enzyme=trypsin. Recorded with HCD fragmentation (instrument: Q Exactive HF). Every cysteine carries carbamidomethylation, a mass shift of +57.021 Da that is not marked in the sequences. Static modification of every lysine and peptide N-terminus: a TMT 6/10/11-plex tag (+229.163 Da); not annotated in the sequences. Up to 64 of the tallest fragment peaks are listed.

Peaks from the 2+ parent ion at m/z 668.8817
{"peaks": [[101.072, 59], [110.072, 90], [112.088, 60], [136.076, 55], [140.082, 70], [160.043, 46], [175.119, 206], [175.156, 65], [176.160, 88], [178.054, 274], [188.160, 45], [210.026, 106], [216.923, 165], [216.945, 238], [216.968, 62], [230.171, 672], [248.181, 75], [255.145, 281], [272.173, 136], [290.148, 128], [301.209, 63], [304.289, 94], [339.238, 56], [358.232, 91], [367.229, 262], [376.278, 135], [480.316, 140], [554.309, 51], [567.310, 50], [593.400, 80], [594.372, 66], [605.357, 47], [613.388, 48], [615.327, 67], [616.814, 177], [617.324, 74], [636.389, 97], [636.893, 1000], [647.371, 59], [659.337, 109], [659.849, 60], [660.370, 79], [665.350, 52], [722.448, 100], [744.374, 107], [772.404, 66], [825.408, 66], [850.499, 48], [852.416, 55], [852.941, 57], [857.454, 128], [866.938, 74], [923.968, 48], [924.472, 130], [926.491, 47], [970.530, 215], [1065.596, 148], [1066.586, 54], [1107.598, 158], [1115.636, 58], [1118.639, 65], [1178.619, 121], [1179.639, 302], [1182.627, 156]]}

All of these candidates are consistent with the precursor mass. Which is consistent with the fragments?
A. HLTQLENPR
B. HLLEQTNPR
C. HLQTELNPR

Option B, HLLEQTNPR. Matched b and y ions per candidate: 7 for A, 12 for B and 7 for C.

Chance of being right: 99%
Peak annotations: 175.119 is y1; 272.173 is y2; 615.327 is y5; 744.374 is y6; 857.454 is y7; 970.530 is y8; 367.229 is b1; 480.316 is b2; 593.400 is b3; 722.448 is b4; 850.499 is b5; 1065.596 is b7; 255.145 is y2-NH3; 339.238 is a1; 660.370 is prec-NH3^2; 101.072 is imm Q; 110.072 is imm H; 112.088 is imm R-NH3; 230.171 is cleaved tag